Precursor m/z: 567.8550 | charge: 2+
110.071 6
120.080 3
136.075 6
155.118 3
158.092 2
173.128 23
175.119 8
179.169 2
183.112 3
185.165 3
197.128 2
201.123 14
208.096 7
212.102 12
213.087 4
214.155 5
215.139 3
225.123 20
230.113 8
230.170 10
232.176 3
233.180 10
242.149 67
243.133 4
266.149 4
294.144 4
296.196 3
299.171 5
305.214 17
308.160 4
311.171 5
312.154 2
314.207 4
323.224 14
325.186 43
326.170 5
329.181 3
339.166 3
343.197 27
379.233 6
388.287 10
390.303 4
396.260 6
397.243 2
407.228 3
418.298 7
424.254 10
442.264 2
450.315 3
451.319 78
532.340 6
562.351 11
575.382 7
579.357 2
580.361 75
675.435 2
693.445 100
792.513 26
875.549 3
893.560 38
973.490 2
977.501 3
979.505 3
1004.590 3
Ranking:
1. LQTVLEK(tmtpro), 99%
Calculated monoisotopic mass: 1133.6981 Da | Precursor mass error: -2.3 ppm | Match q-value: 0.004 | Order not fixed by the main ion series: L1-Q2
Matched peaks: 173.128 int(TV-CO); 183.112 int(TV-H2O); 201.123 int(TV); 212.102 int(QT-H2O); 214.155 a2; 215.139 int(LE-CO); 225.123 b2-NH3; 230.113 int(QT); 242.149 b2; 243.133 int(LE); 296.196 int(TVL-H2O); 305.214 cleaved tag; 311.171 int(QTV-H2O); 314.207 int(TVL); 325.186 b3-H2O; 326.170 b3-NH3; 329.181 int(QTV); 343.197 b3; 424.254 b4-H2O; 442.264 b4; 451.319 y1; 562.351 y2-H2O; 580.361 y2; 675.435 y3-H2O; 693.445 y3; 792.513 y4; 875.549 y5-H2O; 893.560 y5; 1004.590 y6-NH3

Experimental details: The sample originates from Homo sapiens. The proteins underwent trypsin digestion. MS instrument: Orbitrap Exploris 480 | fragmentation: HCD.